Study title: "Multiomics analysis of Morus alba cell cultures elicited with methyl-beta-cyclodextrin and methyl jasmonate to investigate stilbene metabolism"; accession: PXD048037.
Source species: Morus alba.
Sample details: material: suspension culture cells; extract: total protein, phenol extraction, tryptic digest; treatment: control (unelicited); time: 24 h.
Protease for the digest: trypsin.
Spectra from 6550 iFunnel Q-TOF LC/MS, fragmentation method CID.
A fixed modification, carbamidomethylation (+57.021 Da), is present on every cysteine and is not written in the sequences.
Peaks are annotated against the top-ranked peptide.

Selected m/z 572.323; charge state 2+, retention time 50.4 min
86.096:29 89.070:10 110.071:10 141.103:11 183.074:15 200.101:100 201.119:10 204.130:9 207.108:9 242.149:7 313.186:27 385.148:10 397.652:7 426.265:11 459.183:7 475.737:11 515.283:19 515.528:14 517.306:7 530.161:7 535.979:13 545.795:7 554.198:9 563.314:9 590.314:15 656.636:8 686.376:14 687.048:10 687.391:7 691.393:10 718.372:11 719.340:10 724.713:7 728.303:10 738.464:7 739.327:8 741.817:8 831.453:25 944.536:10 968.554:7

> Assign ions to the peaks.
590.314 -> y6, 718.372 -> y7, 831.453 -> y8, 944.536 -> y9, 200.101 -> b2, 313.186 -> b3, 426.265 -> b4, 738.464 -> b7, 183.074 -> b2-NH3, 563.314 -> parent-H2O++, 242.149 -> QL internal, 86.096 -> imm(L/I)

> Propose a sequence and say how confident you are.
AQLLQALSDGK, almost certain

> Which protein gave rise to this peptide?
65-kDa microtubule-associated protein 1 (L484_012448, W9R8X5, Morus notabilis), residues 161 to 171.